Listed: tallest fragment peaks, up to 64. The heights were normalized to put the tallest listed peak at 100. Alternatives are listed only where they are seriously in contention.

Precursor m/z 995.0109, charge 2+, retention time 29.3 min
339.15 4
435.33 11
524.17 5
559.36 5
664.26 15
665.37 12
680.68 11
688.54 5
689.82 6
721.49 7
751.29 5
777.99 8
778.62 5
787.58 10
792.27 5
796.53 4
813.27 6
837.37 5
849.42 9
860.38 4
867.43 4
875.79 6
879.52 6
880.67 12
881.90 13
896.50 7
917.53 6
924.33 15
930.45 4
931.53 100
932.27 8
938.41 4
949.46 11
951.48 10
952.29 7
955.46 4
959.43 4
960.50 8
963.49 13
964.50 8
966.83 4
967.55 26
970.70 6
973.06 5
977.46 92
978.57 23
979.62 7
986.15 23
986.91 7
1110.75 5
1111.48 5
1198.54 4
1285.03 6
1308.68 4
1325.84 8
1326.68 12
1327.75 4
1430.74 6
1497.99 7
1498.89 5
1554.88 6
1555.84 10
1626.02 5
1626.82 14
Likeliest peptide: ILHAGGDQSGHEVEVTLAR [confident, 98%]
Mods: none
Chemical formula: C84H137N27O29
Matched intensity: 22%
Bonds covered: 10 of 18
Source protein: L-aspartate oxidase (L860_05390, A0A9X5R379)
Neutral mass: 1988.007 Da
Order not shown by the fragments: G6-D7, G10-E12, V15-R19
Fragment ions: b4 = 435.33; y5 = 559.36; b7 = 664.26; y6 = 688.54; y15^2 = 777.99; y7 = 787.58; b8 = 792.27; b9 = 879.52; y17^2 = 881.90; prec-18^2 = 986.15; y10 = 1110.75; y12-17 = 1308.68; y12 = 1325.84; b14 = 1430.74; y14 = 1497.99; y14 iso1 = 1498.89; y15 = 1554.88; y16 = 1626.02

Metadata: The origin of the sample is Cutibacterium granulosum DSM 20700. The proteins underwent trypsin digestion. Data were collected with CID fragmentation on Orbitrap Fusion Lumos. Expect fragment mass errors of up to 0.5 m/z.